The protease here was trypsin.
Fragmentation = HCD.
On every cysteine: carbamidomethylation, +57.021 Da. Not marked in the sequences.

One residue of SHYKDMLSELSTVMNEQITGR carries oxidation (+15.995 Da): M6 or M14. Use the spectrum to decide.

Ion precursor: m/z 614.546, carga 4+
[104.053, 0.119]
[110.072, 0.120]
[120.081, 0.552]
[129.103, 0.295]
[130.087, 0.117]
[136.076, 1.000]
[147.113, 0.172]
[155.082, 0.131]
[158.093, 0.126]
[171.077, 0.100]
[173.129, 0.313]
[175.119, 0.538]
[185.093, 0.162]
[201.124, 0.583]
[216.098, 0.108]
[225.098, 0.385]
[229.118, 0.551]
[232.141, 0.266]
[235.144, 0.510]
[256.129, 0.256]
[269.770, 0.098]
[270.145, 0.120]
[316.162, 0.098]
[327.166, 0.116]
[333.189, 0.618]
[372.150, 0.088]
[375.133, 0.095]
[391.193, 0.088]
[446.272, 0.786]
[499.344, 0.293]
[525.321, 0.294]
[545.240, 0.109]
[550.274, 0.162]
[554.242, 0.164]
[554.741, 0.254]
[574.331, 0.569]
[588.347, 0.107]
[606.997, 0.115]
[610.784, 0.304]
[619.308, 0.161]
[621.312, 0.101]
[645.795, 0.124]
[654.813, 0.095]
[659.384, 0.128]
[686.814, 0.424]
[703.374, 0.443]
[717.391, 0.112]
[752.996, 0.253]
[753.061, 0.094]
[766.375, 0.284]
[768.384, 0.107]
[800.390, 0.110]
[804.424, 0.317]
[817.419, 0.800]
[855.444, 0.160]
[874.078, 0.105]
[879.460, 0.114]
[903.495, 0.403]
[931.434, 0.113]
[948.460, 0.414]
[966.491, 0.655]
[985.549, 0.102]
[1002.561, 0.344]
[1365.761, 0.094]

With the modification at M6, the peptide reads SHYKDM(ox)LSELSTVMNEQITGR. Ion(s) b9++ at 554.242, b10++ at 610.784 and y8+ at 948.460: match for M6, no match for M14.

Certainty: 0.99
Identified fragments: 136.08 (imm Y) | 817.42 (y7+) | 446.27 (y4+) | 333.19 (y3+) | 201.12 (int LS) | 574.33 (y5+) | 175.12 (y1+) | 703.37 (y6+) | 948.46 (y8+) | 225.10 (b2+) | 173.13 (int LS-CO) | 610.78 (b10++) | 232.14 (y2+) | 554.24 (b9++) | 158.09 (y1-NH3+) | 110.07 (imm H) | 104.05 (imm M) | 931.43 (y8-NH3+) | 800.39 (y7-NH3+) | 545.24 (b9-H2O++) | 316.16 (y3-NH3+) | 375.13 (int MNE) | 372.15 (int NEQ)
Apparently also in the isolation window: VYSLFLDESR, 2+, precursor 614.81. Ions: 391.19 (y3+) | 619.31 (y5+) | 766.38 (y6+) | 879.46 (y7+) | 966.49 (y8+)